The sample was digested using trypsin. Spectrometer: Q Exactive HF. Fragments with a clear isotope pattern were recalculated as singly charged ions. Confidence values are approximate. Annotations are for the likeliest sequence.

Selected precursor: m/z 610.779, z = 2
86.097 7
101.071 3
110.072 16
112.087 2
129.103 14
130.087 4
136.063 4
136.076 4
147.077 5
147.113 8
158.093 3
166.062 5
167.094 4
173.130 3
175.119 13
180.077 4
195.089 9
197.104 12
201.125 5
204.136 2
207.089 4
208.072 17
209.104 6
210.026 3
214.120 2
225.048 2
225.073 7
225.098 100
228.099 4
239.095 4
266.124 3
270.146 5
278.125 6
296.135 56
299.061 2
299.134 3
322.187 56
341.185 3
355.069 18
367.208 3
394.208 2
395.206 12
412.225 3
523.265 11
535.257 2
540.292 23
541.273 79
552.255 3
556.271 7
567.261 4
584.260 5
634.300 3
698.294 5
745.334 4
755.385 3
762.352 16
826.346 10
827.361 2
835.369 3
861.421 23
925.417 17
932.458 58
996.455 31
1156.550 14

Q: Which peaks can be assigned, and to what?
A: 175.119 [y1], 322.187 [y2], 698.294 [y5], 826.346 [y6], 925.417 [y7], 996.455 [y8], 567.261 [y9++], 225.098 [b2], 296.135 [b3], 395.206 [b4], 523.265 [b5], 158.093 [y1-NH3], 762.352 [y6-CH4SO], 861.421 [y7-CH4SO], 932.458 [y8-CH4SO], 207.089 [b2-H2O], 278.125 [b3-H2O], 835.369 [b8-CH4SO], 197.104 [a2], 367.208 [a4], 209.104 [HA internal], 101.071 [imm(Q)], 110.072 [imm(H)], 112.087 [imm(R-NH3)]

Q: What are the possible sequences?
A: SHAVQNM[+15.9949]DFR (very high)

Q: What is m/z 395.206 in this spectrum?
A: m/z 395.206 is b4: the first 4 residues (SHAV), charge 1+.

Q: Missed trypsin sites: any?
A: No, none.

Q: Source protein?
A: Cell membrane protein YLR413W (YLR413W, Q06689, Saccharomyces cerevisiae), residues 477 to 486.